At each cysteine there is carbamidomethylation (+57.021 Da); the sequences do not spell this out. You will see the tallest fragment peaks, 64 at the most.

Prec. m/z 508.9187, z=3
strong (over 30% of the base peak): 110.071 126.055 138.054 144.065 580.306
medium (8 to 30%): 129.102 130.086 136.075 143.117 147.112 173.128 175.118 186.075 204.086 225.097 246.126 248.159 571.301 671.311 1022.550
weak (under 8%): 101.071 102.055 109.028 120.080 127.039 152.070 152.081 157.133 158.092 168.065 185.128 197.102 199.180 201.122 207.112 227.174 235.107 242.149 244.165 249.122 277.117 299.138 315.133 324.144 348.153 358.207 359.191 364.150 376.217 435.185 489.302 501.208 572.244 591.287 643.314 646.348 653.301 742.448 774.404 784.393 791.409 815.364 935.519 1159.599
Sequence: HSFEAVIQTK with O-linked sugar of composition HexNAc1Hex1 (+365.132 Da); the site is not settled
Posterior probability: 0.90
Measured neutral mass: 1523.734 Da
What each peak is:
- 580.31: Y0(2+)
- 110.07: immonium H
- 144.07: HexNAc fragment
- 138.05: HexNAc fragment
- 129.10: y1-H2O
- 186.08: HexNAc-H2O
- 225.10: b2
- 204.09: HexNAc
- 147.11: y1
- 248.16: y2
- 671.31: b6
- 1022.55: y9
- 130.09: y1-NH3
- 101.07: immonium Q
- 572.24: b5
- 120.08: immonium F
- 102.06: immonium E
- 359.19: y3-NH3
- 935.52: y8
- 197.10: a2
- 358.21: y3-H2O
- 168.07: HexNAc-2H2O
- 235.11: SF internal
- 207.11: SF-CO internal
- 277.12: FE internal
- 643.31: a6
- 489.30: y4
- 653.30: b6-H2O
- 501.21: b4
- 1159.60: Y0
- 242.15: IQ internal
- 376.22: y3
- 435.19: SFEA internal
- 784.39: b7
- 364.15: SFE internal
- 348.15: FEA internal
- 249.12: FE-CO internal

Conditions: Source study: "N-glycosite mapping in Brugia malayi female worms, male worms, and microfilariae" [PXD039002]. Sample from Brugia malayi. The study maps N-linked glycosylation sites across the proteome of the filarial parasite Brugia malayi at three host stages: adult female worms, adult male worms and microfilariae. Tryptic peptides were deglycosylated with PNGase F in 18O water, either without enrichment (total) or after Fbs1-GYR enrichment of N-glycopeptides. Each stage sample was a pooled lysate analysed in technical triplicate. The protease used was trypsin. Instrument = Q Exactive.